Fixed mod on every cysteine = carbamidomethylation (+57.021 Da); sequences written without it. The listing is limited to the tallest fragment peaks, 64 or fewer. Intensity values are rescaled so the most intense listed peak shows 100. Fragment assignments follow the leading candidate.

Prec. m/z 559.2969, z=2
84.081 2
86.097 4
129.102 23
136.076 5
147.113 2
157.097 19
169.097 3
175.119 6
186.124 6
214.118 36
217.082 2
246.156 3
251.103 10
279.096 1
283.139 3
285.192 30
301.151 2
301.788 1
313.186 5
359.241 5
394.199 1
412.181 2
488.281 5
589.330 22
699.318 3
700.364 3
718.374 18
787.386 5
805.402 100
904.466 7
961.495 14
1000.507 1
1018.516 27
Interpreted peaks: {"175.119": "y1 +R", "246.156": "y2 +A", "359.241": "y3 +L", "488.281": "y4 +E", "589.330": "y5 +T", "718.374": "y6 +E", "805.402": "y7 +S", "904.466": "y8 +V", "961.495": "y9 +G", "1018.516": "y10 +G", "157.097": "b2 +VG", "214.118": "b3 +G", "313.186": "b4 +V", "700.364": "y6-18", "787.386": "y7-18", "394.199": "y7-18^2", "1000.507": "y10-18", "129.102": "a2", "186.124": "a3", "285.192": "a4", "217.082": "internal SE", "301.151": "internal GGVS", "86.097": "immonium L/I"}
Best hit: VGGVSETELAR
Est. probability: 0.99
Monoisotopic mass: 1116.5775 Da
Mass error: +1.6 ppm
Species: Sordaria macrospora
Precursor neutral mass: 1116.579 Da
Residues the ladder does not order: none

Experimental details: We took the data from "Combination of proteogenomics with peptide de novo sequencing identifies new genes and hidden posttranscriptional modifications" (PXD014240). Organism: Sordaria macrospora. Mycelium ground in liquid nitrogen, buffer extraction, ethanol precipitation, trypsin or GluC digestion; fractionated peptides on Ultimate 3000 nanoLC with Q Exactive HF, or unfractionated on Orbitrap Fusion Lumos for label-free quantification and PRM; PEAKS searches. Conditions of this sample: strain: R19027 (wild type); genotype: wild type; genome: PRJNA391581; material: mycelium; time: 7 days; medium: BMM liquid medium; method: trypsin digestion, pH 8. Protease used: trypsin.